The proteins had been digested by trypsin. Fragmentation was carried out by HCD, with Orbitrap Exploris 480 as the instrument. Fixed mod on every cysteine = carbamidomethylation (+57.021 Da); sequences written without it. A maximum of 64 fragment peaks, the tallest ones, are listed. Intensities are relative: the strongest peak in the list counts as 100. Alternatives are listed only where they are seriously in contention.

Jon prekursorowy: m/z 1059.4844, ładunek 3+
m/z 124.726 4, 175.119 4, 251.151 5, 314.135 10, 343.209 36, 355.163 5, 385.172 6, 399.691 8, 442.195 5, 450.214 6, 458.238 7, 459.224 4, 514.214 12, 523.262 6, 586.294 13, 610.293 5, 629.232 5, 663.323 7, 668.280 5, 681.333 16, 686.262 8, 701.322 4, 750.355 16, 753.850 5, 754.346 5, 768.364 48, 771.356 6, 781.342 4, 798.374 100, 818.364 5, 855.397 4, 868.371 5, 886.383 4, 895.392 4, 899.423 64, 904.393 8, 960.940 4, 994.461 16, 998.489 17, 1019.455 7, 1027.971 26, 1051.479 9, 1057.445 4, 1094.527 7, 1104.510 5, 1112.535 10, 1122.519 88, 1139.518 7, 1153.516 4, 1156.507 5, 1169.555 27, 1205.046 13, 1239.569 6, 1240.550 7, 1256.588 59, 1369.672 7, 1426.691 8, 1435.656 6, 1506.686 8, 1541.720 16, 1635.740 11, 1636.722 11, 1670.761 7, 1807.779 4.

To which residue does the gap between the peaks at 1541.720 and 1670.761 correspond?
The match is glutamate (E): gap 129.041, residue mass 129.043.

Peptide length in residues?
Peptide length = 32 residues.

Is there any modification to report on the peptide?
Modified: yes (deamidation on N18).

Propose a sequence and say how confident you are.
1. IHSANSASPEGAPTDAEN[+0.9840]GISGNVTPDQDPAR [secure, 98%]

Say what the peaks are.
m/z 175.119: y1+
m/z 251.151: b2+
m/z 314.135: int. SPE
m/z 343.209: y3+
m/z 355.163: int. PEGA
m/z 385.172: int. ASPE
m/z 399.691: y7++
m/z 442.195: int. TPDQ
m/z 450.214: y8++
m/z 458.238: y4+
m/z 514.214: int. PTDAE
m/z 523.262: b5+
m/z 586.294: y5+
m/z 610.293: b6+
m/z 663.323: b7-H2O+
m/z 681.333: b7+
m/z 701.322: y6+
m/z 750.355: b8-H2O+
m/z 753.850: b16++
m/z 754.346: b16++ M+1
m/z 768.364: b8+
m/z 771.356: y15++
m/z 781.342: y7-NH3+
m/z 798.374: y7+
m/z 818.364: b17++
m/z 895.392: b19-H2O++
m/z 899.423: y8+
m/z 904.393: b19++
m/z 960.940: b20++
m/z 994.461: b10+
m/z 998.489: y9+
m/z 1019.455: y20-NH3++
m/z 1027.971: y20++
m/z 1051.479: b11+
m/z 1094.527: y10-H2O+
m/z 1104.510: b12-H2O+
m/z 1112.535: y10+
m/z 1122.519: b12+
m/z 1139.518: b24++
m/z 1156.507: y23++
m/z 1169.555: y11+
m/z 1205.046: y24++
m/z 1239.569: y12-NH3+
m/z 1256.588: y12+
m/z 1369.672: y13+
m/z 1426.691: y14+
m/z 1435.656: b15+
m/z 1506.686: b16+
m/z 1541.720: y15+
m/z 1635.740: b17+
m/z 1670.761: y16+
m/z 1807.779: b19+